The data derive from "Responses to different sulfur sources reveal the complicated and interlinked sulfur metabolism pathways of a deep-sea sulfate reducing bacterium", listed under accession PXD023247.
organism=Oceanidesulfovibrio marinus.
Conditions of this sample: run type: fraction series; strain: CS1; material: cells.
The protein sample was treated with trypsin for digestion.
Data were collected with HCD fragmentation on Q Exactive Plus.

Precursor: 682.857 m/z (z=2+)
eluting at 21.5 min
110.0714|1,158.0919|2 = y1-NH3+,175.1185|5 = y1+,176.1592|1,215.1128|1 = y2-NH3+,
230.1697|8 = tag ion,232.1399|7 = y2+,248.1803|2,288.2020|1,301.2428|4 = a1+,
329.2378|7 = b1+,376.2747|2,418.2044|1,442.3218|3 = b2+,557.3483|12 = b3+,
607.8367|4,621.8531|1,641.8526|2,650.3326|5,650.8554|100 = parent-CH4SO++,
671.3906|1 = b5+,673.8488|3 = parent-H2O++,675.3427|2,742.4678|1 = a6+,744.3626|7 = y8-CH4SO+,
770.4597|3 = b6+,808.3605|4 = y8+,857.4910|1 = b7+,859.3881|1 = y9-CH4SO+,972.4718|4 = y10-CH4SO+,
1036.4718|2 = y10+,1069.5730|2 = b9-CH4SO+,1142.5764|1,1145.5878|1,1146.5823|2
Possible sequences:
#1 [+229.1629]-VLDGGVSM[+15.9949]EGR (confident, 99%)
Modifications: a TMT 6/10/11-plex tag on the N-terminus and oxidation on M8; Chemical formula: C53[13C]4H98N15[15N]O20S; Calculated monoisotopic mass: 1363.6969 Da; Bonds covered: 8 of 10; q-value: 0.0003; Precursor neutral mass: 1363.699 Da; Order not fixed by the main ion series: M8-E9